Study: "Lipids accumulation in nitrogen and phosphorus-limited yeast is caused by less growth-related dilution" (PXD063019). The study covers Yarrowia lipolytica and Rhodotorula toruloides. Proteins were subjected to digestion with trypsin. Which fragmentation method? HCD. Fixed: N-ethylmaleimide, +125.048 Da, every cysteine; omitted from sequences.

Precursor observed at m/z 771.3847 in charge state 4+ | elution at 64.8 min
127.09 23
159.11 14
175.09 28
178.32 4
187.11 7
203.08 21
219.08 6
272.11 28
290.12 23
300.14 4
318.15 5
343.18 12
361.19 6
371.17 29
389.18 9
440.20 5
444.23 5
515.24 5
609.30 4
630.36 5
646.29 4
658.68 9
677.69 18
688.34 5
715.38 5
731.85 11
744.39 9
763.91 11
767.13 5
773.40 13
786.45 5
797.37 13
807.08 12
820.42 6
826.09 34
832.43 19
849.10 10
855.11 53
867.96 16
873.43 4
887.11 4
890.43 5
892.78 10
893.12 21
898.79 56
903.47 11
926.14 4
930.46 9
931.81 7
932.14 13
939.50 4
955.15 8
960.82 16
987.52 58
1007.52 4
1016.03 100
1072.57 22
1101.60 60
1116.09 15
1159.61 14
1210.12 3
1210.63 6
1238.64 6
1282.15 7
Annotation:
159.11 → int SV-CO
175.09 → a2
187.11 → int SV
203.08 → b2
219.08 → int MS
272.11 → b3-H2O
290.12 → b3
300.14 → int MSV-H2O
318.15 → int MSV
361.19 → a4
371.17 → b4-H2O
389.18 → b4
630.36 → y6
658.68 → y20+++
677.69 → y21+++
715.38 → y22+++
744.39 → y23+++
763.91 → y15++
767.13 → p-NH3++++
773.40 → y24+++
786.45 → y8
807.08 → y25+++
826.09 → y26+++
832.43 → y16++
855.11 → y27+++
867.96 → y17++
898.79 → y28+++
903.47 → y18++
931.81 → y29+++
932.14 → y29+++ isotope
960.82 → y30+++
987.52 → y20++
1007.52 → y21-NH3++
1016.03 → y21++
1072.57 → y22++
1101.60 → y11
1116.09 → y23++
1159.61 → y24++
1210.12 → y25++
1210.63 → y25++ isotope
1238.64 → y26++
1282.15 → y27++
Top hit: AMSVMSGTSSLGPAAAHGRPDPFAGVTSPGLR (very high)
Chemical formula: C131H212N40O42S2
Theoretical neutral mass: 3081.5124 Da
Mass error: -0.9 ppm
Explained intensity: 82%
Precursor neutral mass: 3081.510 Da